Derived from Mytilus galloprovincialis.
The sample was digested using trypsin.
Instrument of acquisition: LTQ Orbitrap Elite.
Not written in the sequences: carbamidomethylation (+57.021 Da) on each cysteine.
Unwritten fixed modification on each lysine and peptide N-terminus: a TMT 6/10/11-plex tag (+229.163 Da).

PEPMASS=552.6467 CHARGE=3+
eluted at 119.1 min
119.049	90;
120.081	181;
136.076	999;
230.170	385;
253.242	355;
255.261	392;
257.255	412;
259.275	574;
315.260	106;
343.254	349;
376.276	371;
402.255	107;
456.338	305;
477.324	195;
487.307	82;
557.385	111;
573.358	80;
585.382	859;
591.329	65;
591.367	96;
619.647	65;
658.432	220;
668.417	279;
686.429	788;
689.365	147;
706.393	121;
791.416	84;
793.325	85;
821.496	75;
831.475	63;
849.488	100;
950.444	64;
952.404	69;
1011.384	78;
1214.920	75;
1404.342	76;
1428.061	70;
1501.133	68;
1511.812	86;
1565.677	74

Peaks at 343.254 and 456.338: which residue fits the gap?
Observed difference: 113.084. Matching residue: leucine or isoleucine (L/I). Residue mass: 113.084.

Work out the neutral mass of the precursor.
A neutral mass of 1654.918 Da follows from (m/z − 1.00728) × 3.

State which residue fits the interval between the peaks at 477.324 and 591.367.
The step is 114.043; asparagine (N) has residue mass 114.043 and matches it.

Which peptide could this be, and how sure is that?
ILETYTDNTK - secure

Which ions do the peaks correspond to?
Y immonium = 136.076 | tag ion = 230.170 | a1 = 315.260 | b1 = 343.254 | y1 = 376.276 | b2 = 456.338 | y2 = 477.324 | a3 = 557.385 | y3-H2O = 573.358 | b3 = 585.382 | y3 = 591.367 | a4 = 658.432 | b4-H2O = 668.417 | b4 = 686.429 | y4-NH3 = 689.365 | y4 = 706.393 | a5 = 821.496 | b5-H2O = 831.475 | b5 = 849.488